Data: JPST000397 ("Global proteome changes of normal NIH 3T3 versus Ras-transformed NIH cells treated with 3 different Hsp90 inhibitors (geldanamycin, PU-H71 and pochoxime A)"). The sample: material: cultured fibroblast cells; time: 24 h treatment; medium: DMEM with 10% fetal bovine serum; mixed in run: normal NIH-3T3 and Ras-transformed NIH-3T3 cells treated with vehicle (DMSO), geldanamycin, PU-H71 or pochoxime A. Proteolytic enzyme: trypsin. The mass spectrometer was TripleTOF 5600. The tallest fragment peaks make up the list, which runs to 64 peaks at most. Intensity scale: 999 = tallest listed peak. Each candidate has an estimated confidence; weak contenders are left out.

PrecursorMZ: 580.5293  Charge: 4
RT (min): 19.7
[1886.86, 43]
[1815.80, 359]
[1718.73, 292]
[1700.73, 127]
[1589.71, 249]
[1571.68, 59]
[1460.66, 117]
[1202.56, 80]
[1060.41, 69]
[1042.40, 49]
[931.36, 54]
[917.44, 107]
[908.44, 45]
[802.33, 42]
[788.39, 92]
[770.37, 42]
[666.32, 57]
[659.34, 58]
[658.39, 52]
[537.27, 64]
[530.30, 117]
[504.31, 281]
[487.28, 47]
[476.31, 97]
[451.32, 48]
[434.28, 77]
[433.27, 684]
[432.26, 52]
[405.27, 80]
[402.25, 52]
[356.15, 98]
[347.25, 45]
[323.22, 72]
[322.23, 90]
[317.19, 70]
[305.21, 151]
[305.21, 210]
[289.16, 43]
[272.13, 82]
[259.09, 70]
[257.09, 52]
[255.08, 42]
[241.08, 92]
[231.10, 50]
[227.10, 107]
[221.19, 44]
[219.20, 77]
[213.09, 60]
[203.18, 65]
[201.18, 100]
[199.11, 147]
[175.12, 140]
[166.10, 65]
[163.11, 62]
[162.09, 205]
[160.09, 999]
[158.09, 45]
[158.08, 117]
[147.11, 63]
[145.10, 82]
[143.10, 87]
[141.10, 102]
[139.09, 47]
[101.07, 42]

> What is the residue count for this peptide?
Number of residues: 16.

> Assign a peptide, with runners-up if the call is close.
[iTRAQ8plex]-QAPEEEEEREEEQLNR - near certain

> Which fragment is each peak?
ion	m/z
imm(Q)	101.07
y1-NH3	158.09
y1	175.12
internal PE-CO	199.11
internal PE	227.10
internal EE-CO	231.10
internal EE-H2O	241.08
internal EE	259.09
y2-NH3	272.13
y2	289.16
internal PEE	356.15
y3	402.25
a1	405.27
b1	433.27
a2	476.31
b2-NH3	487.28
b2	504.31
y4	530.30
y8++	537.27
y5	659.34
y10++	666.32
y6-H2O	770.37
y6	788.39
y7	917.44
y9	1202.56
y11	1460.66
y12-H2O	1571.68
y12	1589.71
y13-H2O	1700.73
y13	1718.73
y14	1815.80
y15	1886.86

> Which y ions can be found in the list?
y1, y2, y3, y4, y5, y6, y7, y8, y9, y10, y11, y12, y13, y14 and y15.

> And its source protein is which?
pre-rRNA 2'-O-ribose RNA methyltransferase FTSJ3 (Ftsj3, Q9DBE9), residues 353 to 368.

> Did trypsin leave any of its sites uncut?
It contains 1, located after R9.